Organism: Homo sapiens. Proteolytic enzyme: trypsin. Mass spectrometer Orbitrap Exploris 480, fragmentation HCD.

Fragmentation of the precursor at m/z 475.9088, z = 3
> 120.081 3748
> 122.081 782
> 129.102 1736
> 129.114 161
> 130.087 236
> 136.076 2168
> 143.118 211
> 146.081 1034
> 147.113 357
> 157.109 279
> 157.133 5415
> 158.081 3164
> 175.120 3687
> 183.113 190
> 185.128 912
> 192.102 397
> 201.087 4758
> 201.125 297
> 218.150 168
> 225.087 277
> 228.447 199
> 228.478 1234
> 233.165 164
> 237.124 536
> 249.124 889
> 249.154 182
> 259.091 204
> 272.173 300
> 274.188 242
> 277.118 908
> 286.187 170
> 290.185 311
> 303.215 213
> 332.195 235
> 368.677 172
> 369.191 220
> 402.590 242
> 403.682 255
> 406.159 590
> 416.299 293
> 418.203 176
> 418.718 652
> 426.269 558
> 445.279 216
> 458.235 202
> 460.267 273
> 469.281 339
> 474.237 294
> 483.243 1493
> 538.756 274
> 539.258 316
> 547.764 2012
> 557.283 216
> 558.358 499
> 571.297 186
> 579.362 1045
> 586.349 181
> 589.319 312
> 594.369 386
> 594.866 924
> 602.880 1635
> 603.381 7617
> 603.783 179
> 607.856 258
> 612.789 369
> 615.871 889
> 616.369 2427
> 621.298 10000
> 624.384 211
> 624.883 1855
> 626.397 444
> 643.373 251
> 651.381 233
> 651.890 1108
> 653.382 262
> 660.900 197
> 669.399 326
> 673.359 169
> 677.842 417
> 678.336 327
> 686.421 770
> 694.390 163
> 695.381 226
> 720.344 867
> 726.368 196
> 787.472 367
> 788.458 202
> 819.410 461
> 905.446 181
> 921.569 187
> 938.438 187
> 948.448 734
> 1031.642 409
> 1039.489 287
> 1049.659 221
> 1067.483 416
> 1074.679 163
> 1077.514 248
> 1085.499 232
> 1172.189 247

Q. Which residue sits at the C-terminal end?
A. R, arginine.

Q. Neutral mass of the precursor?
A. 1424.705 Da, the result of (m/z minus 1.00728) times 3.

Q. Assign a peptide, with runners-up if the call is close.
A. {"AIFEEVYRNER": "high, 99%"}

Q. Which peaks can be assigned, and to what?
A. y9++ 621.298 | a2+ 157.133 | immonium F 120.081 | y1+ 175.120 | immonium Y 136.076 | y8++ 547.764 | y7++ 483.243 | b2+ 185.128 | int. FE 277.118 | int. FE-CO 249.124 | y5-NH3+ 720.344 | y7-NH3+ 948.448 | y6++ 418.718 | int. FEE 406.159 | y6-NH3+ 819.410 | y10++ 677.842 | y9-NH3++ 612.789 | y8-NH3++ 539.258 | y7-H2O++ 474.237 | y1-H2O+ 157.109 | y8-H2O++ 538.756 | b3+ 332.195 | y5++ 369.191 | y4-NH3+ 557.283 | int. EE 259.091 | y3+ 418.203 | immonium R 129.114

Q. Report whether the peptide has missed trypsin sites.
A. 1 (after R8).

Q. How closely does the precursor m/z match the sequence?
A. m/z (calc) = 475.9089; error = -0.2 ppm.

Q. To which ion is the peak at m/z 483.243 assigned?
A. m/z 483.243 is labelled y7++, which refers to the last 7 residues (EVYRNER), charge 2+.